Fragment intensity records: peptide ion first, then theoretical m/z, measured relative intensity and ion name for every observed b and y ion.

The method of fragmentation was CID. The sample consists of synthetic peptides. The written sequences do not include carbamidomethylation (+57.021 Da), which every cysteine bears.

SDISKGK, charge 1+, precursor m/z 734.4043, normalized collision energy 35
316.150 (int. 100) [b3]
332.229 (int. 150) [y3]
403.182 (int. 360) [b4]
419.261 (int. 170) [y4]
531.277 (int. 180) [b5]
532.345 (int. 999) [y5]
588.299 (int. 320) [b6]
647.372 (int. 20) [y6]

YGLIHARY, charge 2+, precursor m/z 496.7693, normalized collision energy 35
182.081 (int. 100) [y1]
221.092 (int. 100) [b2]
273.643 (int. 200) [y4^2]
292.663 (int. 10) [b5^2]
328.182 (int. 20) [b6^2]
330.185 (int. 100) [y5^2]
334.176 (int. 430) [b3]
338.182 (int. 100) [y2]
386.727 (int. 90) [y6^2]
406.232 (int. 300) [b7^2]
409.219 (int. 390) [y3]
415.238 (int. 470) [y7^2]
447.260 (int. 90) [b4]
546.278 (int. 999) [y4]
584.319 (int. 160) [b5]
655.356 (int. 50) [b6]
659.362 (int. 280) [y5]
772.446 (int. 20) [y6]
811.457 (int. 120) [b7]
829.468 (int. 40) [y7]

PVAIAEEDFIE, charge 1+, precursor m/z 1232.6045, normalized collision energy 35
381.250 (int. 30) [b4]
452.287 (int. 30) [b5]
581.329 (int. 90) [b6]
710.372 (int. 160) [b7]
781.325 (int. 20) [y6]
825.399 (int. 380) [b8]
852.362 (int. 30) [y7]
965.446 (int. 30) [y8]
972.467 (int. 999) [b9]
1036.483 (int. 20) [y9]
1085.551 (int. 939) [b10]

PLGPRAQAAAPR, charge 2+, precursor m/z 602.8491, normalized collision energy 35
175.119 (int. 38) [y1]
211.144 (int. 38) [b2]
268.166 (int. 38) [b3]
272.172 (int. 113) [y2]
343.209 (int. 57) [y3]
360.711 (int. 38) [b7^2]
396.230 (int. 57) [b8^2]
414.246 (int. 75) [y4]
431.748 (int. 57) [b9^2]
467.267 (int. 57) [b10^2]
469.270 (int. 94) [y9^2]
485.283 (int. 151) [y5]
497.781 (int. 151) [y10^2]
515.793 (int. 57) [b11^2]
521.319 (int. 94) [b5]
554.323 (int. 113) [y11^2]
592.357 (int. 57) [b6]
613.342 (int. 113) [y6]
684.379 (int. 283) [y7]
720.415 (int. 57) [b7]
791.452 (int. 75) [b8]
862.489 (int. 264) [b9]
933.526 (int. 999) [b10]
1030.579 (int. 170) [b11]

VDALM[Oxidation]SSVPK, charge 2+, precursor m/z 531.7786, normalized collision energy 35
215.103 (int. 213) [b2]
244.166 (int. 999) [y2]
286.140 (int. 200) [b3]
332.670 (int. 13) [y6^2]
343.234 (int. 146) [y3]
389.212 (int. 27) [y7^2]
399.224 (int. 93) [b4]
424.731 (int. 373) [y8^2]
430.266 (int. 93) [y4]
482.244 (int. 67) [y9^2]
517.298 (int. 306) [y5]
546.259 (int. 80) [b5]
633.291 (int. 40) [b6]
664.333 (int. 546) [y6]
720.323 (int. 107) [b7]
777.417 (int. 293) [y7]
819.392 (int. 826) [b8]
848.455 (int. 546) [y8]
916.444 (int. 40) [b9]
963.482 (int. 120) [y9]

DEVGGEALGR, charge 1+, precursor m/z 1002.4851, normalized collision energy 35
416.262 (int. 90) [y4]
602.326 (int. 20) [y6]
658.268 (int. 30) [b7]
659.347 (int. 20) [y7]
758.416 (int. 410) [y8]
771.352 (int. 10) [b8]
887.458 (int. 999) [y9]

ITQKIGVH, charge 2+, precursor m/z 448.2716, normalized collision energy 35
156.077 (int. 742) [y1]
213.129 (int. 29) [y4^2]
215.139 (int. 214) [b2]
255.145 (int. 29) [y2]
277.176 (int. 29) [y5^2]
312.167 (int. 185) [y3]
341.206 (int. 214) [y6^2]
343.198 (int. 43) [b3]
370.737 (int. 185) [b7^2]
391.730 (int. 985) [y7^2]
425.251 (int. 342) [y4]
471.293 (int. 86) [b4]
553.346 (int. 285) [y5]
584.377 (int. 143) [b5]
641.398 (int. 29) [b6]
681.404 (int. 528) [y6]
740.466 (int. 999) [b7]
782.452 (int. 143) [y7]

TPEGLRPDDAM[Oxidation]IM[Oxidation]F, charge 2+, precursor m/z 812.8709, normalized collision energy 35
313.122 (int. 266) [y2]
328.150 (int. 38) [b3]
426.206 (int. 164) [y3]
498.256 (int. 51) [b5]
526.754 (int. 25) [b10^2]
573.241 (int. 76) [y4]
600.272 (int. 152) [b11^2]
620.789 (int. 25) [y10^2]
644.278 (int. 126) [y5]
649.299 (int. 13) [y11^2]
654.357 (int. 632) [b6]
656.814 (int. 291) [b12^2]
713.821 (int. 63) [y12^2]
730.331 (int. 999) [b13^2]
751.410 (int. 25) [b7]
759.305 (int. 101) [y6]
762.347 (int. 152) [y13^2]
866.437 (int. 202) [b8]
971.385 (int. 519) [y8]
981.464 (int. 316) [b9]
1052.501 (int. 202) [b10]
1127.486 (int. 164) [y9]
1199.536 (int. 430) [b11]
1240.570 (int. 25) [y10]
1297.592 (int. 101) [y11]
1312.620 (int. 759) [b12]
1426.634 (int. 25) [y12]

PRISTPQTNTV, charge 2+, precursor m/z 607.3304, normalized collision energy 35
219.134 (int. 89) [y2]
254.161 (int. 78) [b2]
326.692 (int. 22) [b6^2]
333.177 (int. 22) [y3]
367.245 (int. 55) [b3]
390.722 (int. 33) [b7^2]
434.225 (int. 55) [y4]
441.246 (int. 78) [b8^2]
454.277 (int. 155) [b4]
498.267 (int. 311) [b9^2]
548.791 (int. 932) [b10^2]
555.325 (int. 999) [b5]
562.283 (int. 33) [y5]
652.378 (int. 22) [b6]
659.336 (int. 733) [y6]
760.384 (int. 89) [y7]
780.436 (int. 433) [b7]
847.416 (int. 22) [y8]
881.484 (int. 178) [b8]
960.500 (int. 44) [y9]
995.527 (int. 200) [b9]

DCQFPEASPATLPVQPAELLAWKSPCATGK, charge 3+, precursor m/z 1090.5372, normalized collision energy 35
404.123 (int. 40) [b3]
551.192 (int. 120) [b4]
553.277 (int. 10) [y10^2]
720.334 (int. 20) [y7]
814.927 (int. 40) [y15^2]
848.429 (int. 80) [y8]
878.956 (int. 10) [y16^2]
935.356 (int. 140) [b8]
977.017 (int. 320) [y18^2]
1033.559 (int. 60) [y19^2]
1034.509 (int. 50) [y9]
1105.546 (int. 10) [y10]
1119.601 (int. 30) [y21^2]
1168.128 (int. 739) [y22^2]
1204.494 (int. 20) [b11]
1247.162 (int. 120) [y24^2]
1311.683 (int. 30) [y25^2]
1317.578 (int. 50) [b12]
1319.155 (int. 20) [b24^2]
1360.210 (int. 999) [y26^2]
1433.744 (int. 70) [y27^2]
1953.026 (int. 10) [y18]

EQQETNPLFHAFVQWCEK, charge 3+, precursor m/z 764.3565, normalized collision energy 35
258.108 (int. 50) [b2]
276.155 (int. 10) [y2]
375.666 (int. 30) [y5^2]
425.200 (int. 40) [y6^2]
436.186 (int. 70) [y3]
602.782 (int. 100) [y9^2]
622.265 (int. 130) [y4]
648.304 (int. 20) [b11^2]
676.316 (int. 100) [y10^2]
721.839 (int. 60) [b12^2]
730.300 (int. 20) [b6]
732.858 (int. 110) [y11^2]
750.324 (int. 250) [y5]
771.373 (int. 10) [b13^2]
781.385 (int. 709) [y12^2]
827.353 (int. 10) [b7]
838.406 (int. 509) [y13^2]
849.392 (int. 180) [y6]
888.930 (int. 999) [y14^2]
928.442 (int. 40) [b15^2]
940.437 (int. 20) [b8]
953.451 (int. 519) [y15^2]
996.461 (int. 50) [y7]
1008.457 (int. 50) [b16^2]
1017.481 (int. 340) [y16^2]
1067.498 (int. 20) [y8]
1072.978 (int. 30) [b17^2]
1081.510 (int. 30) [y17^2]
1087.505 (int. 10) [b9]

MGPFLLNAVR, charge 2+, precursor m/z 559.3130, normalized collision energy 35
175.119 (int. 30) [y1]
189.069 (int. 20) [b2]
274.187 (int. 50) [y2]
286.122 (int. 20) [b3]
345.224 (int. 50) [y3]
433.190 (int. 30) [b4]
459.267 (int. 180) [y4]
465.282 (int. 999) [y8^2]
493.793 (int. 160) [y9^2]
546.274 (int. 210) [b5]
572.352 (int. 380) [y5]
659.359 (int. 130) [b6]
685.436 (int. 170) [y6]
773.401 (int. 20) [b7]
832.504 (int. 40) [y7]
844.439 (int. 20) [b8]
929.557 (int. 30) [y8]
943.507 (int. 40) [b9]
986.578 (int. 60) [y9]